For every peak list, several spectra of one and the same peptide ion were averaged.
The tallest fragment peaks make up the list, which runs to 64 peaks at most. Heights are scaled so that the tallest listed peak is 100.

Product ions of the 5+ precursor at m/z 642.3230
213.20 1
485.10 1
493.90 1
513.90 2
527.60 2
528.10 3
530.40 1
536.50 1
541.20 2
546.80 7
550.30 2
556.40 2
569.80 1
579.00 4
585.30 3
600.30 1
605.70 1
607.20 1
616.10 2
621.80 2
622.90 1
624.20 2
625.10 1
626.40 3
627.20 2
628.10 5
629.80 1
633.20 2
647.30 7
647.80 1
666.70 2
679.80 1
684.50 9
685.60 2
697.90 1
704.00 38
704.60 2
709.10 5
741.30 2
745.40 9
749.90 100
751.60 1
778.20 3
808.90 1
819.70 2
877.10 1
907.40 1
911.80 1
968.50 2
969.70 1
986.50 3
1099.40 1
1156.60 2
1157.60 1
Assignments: {"778.20": "y_6+", "819.70": "y_14++", "546.80": "y_14+++", "585.30": "y_15+++ +D", "628.10": "y_16+++ +E", "684.50": "y_18+++ +LG", "704.00": "y_19+++ +G", "647.30": "b_6+", "986.50": "b_9+ +HDS", "1156.60": "b_11+ +IG", "1157.60": "b_11+ 13C"}
Call: VIYVATHDSIGLGEDGPTHQPIETFAHFR
Estimated confidence: very strong
Chemical formula: C145H215N39O44
Calculated monoisotopic mass: 3206.5785 Da
Matched intensity: 31%
Bonds covered: 8 of 28
Protein's organism: Schizosaccharomyces pombe

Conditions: The sample was obtained from Schizosaccharomyces pombe. Fragmentation: CID. Fragment m/z values are accurate only to about 0.5.